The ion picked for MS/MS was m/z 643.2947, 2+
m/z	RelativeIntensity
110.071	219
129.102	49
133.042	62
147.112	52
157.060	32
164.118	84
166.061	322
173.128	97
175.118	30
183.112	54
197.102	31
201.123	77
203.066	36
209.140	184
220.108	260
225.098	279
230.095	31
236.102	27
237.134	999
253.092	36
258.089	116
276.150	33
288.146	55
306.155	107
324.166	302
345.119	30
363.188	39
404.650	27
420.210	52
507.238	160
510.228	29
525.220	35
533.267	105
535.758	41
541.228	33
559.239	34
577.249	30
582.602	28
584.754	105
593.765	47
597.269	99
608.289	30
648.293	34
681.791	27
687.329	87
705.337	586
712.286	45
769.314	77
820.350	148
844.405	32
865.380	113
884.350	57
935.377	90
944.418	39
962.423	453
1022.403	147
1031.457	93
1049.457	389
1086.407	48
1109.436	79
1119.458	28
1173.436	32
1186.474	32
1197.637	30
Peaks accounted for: 110.071 is imm. H, 129.102 is y1-H2O+, 133.042 is imm. C(cam), 147.112 is y1+, 197.102 is internal HS-CO, 209.140 is a2+, 225.098 is internal HS, 230.095 is internal PC[+57.0215]-CO, 237.134 is b2+, 258.089 is internal PC[+57.0215], 306.155 is b3-H2O+, 324.166 is b3+, 363.188 is y3+, 420.210 is y4+, 507.238 is y5+, 559.239 is internal PTSGSE, 584.754 is y11-H2O++, 593.765 is y11++, 608.289 is y6+, 687.329 is y7-H2O+, 705.337 is y7+, 865.380 is y8+, 944.418 is y9-H2O+, 962.423 is y9+, 1031.457 is y10-H2O+, 1049.457 is y10+
Sequence: VHSPC[+57.0215]PTSGSEK (confident)
Mods: carbamidomethylation on C5
Elemental formula: C52H84N16O20S
Explained intensity: 65%
Bond coverage: 10 of 11

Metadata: Recorded for this sample: run type: standard. Ion dissociation was performed by HCD. Material: synthetic peptides.